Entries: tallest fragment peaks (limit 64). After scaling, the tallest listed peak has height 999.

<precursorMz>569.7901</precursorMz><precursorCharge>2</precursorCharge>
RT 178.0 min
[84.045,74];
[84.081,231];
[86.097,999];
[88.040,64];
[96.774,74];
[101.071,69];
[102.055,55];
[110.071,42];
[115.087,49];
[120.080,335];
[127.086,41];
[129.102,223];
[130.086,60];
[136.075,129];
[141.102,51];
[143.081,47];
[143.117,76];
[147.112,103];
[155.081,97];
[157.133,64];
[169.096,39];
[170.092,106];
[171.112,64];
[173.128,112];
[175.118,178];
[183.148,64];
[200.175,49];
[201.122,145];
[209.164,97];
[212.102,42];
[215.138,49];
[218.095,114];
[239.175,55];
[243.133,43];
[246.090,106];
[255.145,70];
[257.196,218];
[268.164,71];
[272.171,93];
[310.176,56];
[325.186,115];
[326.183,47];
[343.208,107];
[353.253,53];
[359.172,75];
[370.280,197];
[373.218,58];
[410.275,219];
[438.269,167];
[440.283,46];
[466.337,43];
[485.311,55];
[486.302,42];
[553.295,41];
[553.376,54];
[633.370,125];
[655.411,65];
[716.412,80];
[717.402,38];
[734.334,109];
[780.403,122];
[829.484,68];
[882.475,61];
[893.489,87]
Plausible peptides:
1. NMIM(+15.99)FLTPR: 0.99
Formula: C50H83N13O13S2
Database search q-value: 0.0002
Observed mass: 1137.566 Da
Identified fragments: imm. L/I = 86.097; imm. F = 120.080; y1 = 175.118; a2 = 218.095; b2 = 246.090; y2-NH3 = 255.145; y2 = 272.171; b3 = 359.172; y3 = 373.218; y4 = 486.302; y5 = 633.370; y6 = 780.403; y7 = 893.489

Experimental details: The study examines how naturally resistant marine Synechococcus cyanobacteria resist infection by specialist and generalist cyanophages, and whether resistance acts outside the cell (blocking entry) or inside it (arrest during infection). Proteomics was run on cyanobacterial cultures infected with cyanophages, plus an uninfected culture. Sample conditions: organism: Synechococcus; treatment: cyanophage infection. Protease for the digest: trypsin. Instrument: Q Exactive (fragmentation by HCD).